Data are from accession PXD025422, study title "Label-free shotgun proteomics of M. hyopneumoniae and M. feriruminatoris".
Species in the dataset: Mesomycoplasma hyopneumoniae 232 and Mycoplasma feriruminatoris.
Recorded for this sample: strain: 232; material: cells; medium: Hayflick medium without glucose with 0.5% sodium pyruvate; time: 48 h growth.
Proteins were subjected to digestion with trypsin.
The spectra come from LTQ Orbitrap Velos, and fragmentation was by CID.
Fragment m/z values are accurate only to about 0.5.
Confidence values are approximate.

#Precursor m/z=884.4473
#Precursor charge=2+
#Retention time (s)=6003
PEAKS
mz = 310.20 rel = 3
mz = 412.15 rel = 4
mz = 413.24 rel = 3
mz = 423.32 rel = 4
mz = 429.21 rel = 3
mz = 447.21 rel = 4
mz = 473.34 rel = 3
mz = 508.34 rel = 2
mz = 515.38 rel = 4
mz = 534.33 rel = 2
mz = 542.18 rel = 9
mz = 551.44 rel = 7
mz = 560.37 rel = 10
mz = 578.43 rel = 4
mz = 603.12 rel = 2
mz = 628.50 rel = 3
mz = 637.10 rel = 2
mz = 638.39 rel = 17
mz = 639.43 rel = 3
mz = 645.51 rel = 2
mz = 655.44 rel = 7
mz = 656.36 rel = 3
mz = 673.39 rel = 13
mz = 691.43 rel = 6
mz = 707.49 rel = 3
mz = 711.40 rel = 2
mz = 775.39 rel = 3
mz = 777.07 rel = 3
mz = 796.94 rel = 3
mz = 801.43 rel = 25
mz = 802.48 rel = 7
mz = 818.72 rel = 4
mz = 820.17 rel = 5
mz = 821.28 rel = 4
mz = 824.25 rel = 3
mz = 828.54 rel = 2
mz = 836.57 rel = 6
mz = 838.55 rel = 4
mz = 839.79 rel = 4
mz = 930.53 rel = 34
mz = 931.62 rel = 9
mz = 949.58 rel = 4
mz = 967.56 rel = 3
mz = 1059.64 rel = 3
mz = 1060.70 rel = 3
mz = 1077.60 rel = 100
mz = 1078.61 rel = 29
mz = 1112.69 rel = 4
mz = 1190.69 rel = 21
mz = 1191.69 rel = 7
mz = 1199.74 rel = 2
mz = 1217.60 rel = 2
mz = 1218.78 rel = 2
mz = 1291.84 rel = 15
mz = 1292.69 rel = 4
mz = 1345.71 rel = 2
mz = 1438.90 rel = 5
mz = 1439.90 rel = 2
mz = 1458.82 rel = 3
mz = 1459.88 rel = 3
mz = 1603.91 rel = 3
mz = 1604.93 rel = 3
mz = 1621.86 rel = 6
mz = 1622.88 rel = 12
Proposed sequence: LSEFTIFEYSQLYK
Match confidence: 0.99
Molecular formula: C85H122N16O25
Monoisotopic mass: 1766.8767 Da
Error: +1.9 ppm
Organism: Mesomycoplasma hyopneumoniae
Order not fixed by the main ion series: L1-E3
What each peak is: [(310.20, "y2"), (423.32, "y3"), (551.44, "y4"), (638.39, "y5"), (801.43, "y6"), (930.53, "y7"), (1077.60, "y8"), (1190.69, "y9"), (1291.84, "y10"), (1438.90, "y11"), (578.43, "b5"), (691.43, "b6"), (838.55, "b7"), (967.56, "b8"), (1217.60, "b10"), (1345.71, "b11"), (1458.82, "b12"), (1621.86, "b13"), (534.33, "y4-NH3"), (1059.64, "y8-H2O"), (560.37, "b5-H2O"), (673.39, "b6-H2O"), (949.58, "b8-H2O"), (1112.69, "b9-H2O"), (1199.74, "b10-H2O"), (1603.91, "b13-H2O"), (639.43, "y5 iso1"), (802.48, "y6 iso1"), (931.62, "y7 iso1"), (1078.61, "y8 iso1"), (1191.69, "y9 iso1"), (1292.69, "y10 iso1"), (1439.90, "y11 iso1"), (1459.88, "b12 iso1")]